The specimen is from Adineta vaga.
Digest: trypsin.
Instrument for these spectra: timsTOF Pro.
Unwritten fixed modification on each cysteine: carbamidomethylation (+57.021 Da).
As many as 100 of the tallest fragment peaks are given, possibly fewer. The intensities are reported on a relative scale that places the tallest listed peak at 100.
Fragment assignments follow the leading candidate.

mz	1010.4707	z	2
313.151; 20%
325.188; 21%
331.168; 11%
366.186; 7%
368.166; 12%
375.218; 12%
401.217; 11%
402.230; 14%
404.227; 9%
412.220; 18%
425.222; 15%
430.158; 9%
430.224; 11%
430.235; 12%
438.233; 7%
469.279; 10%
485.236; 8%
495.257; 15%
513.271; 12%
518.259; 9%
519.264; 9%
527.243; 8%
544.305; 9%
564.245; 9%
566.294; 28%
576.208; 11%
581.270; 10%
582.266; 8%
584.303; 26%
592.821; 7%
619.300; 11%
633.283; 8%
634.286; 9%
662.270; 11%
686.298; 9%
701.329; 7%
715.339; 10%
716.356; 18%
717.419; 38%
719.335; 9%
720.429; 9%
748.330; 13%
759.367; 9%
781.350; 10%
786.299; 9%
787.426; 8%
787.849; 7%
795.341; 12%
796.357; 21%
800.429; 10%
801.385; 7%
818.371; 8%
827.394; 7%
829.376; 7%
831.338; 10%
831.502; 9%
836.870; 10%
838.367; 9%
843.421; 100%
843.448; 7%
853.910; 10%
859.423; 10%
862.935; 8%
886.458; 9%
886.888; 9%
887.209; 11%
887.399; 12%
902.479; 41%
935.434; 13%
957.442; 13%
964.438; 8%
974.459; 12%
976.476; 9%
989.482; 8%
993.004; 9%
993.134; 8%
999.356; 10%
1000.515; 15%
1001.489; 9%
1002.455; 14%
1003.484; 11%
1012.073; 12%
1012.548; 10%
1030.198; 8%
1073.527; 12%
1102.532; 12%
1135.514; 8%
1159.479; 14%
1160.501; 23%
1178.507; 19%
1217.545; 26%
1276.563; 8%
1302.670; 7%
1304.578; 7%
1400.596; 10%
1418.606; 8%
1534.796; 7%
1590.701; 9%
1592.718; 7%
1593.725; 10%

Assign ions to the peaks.
y4 518.26 | y5 633.28 | y7 843.42 | y8 974.46 | y9 1102.53 | y10 1217.55 | y11 1304.58 | y12 1418.61 | y14 1590.70 | b5 430.24 | b8 716.36 | y8-NH3 957.44 | y12-H2O 1400.60 | y15-NH3 2+ 836.87 | y16-NH3 2+ 887.40 | b4-H2O 313.15 | b5-H2O 412.22 | b6-H2O 513.27 | b7-H2O 584.30 | b12-NH3 1160.50

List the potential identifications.
ASATVTANSDQMPLDNQEK (prob. 0.99)